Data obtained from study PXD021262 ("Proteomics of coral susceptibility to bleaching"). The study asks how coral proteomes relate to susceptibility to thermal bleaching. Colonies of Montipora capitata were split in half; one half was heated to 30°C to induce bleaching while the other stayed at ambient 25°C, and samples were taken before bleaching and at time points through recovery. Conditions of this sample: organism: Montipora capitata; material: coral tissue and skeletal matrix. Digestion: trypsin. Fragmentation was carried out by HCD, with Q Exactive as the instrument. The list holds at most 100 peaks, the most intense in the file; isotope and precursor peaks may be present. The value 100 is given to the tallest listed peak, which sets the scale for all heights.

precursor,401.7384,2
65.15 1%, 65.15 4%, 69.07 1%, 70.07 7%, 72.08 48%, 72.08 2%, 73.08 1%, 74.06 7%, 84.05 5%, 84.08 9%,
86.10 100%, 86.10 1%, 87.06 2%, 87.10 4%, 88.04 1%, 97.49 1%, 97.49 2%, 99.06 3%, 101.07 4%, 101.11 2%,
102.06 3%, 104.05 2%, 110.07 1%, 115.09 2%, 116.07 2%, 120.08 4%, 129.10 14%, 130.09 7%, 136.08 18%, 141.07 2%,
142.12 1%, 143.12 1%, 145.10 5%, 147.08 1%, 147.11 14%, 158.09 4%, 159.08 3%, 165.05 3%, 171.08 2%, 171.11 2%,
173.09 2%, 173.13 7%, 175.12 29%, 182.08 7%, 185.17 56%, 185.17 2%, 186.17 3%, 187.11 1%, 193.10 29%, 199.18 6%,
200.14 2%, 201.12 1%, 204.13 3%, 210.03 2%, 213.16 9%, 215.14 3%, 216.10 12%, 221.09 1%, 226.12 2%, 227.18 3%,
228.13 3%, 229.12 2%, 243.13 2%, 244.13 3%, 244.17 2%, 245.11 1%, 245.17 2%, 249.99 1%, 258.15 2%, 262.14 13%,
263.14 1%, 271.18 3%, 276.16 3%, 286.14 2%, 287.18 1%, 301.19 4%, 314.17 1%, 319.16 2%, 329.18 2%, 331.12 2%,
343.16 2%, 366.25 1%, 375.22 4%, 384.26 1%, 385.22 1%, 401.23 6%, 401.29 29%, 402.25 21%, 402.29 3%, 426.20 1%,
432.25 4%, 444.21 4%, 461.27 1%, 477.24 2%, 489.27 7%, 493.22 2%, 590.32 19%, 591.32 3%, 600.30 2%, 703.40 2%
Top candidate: VITGGLDK - 0.99
Modifications: none
Precursor mass error: +3.3 ppm
Bond coverage: 7 of 7
Order not shown by the fragments: none
Fragment assignments: immonium V at 72.08; immonium V 13C at 73.08; immonium T at 74.06; immonium K-NH3 at 84.08; immonium L/I at 86.10; immonium L/I 13C at 87.10; immonium D at 88.04; immonium K at 101.11; y1-H2O at 129.10; y1-NH3 at 130.09; int(TG-H2O) at 141.07; int(GL-CO) at 143.12; y1 at 147.11; int(TG) at 159.08; int(GL) at 171.11; a2 at 185.17; a2 13C at 186.17; int(LD-CO) at 201.12; b2 at 213.16; int(IT) at 215.14; int(TGG) at 216.10; int(GGL) at 228.13; int(LD) at 229.12; y2-H2O at 244.13; y2-NH3 at 245.11; y2 at 262.14; y2 13C at 263.14; int(GLD) at 286.14; int(ITGG) at 329.18; int(GGLD) at 343.16; y3 at 375.22; y4 at 432.25; y5 at 489.27; y6 at 590.32; y6 13C at 591.32; y7 at 703.40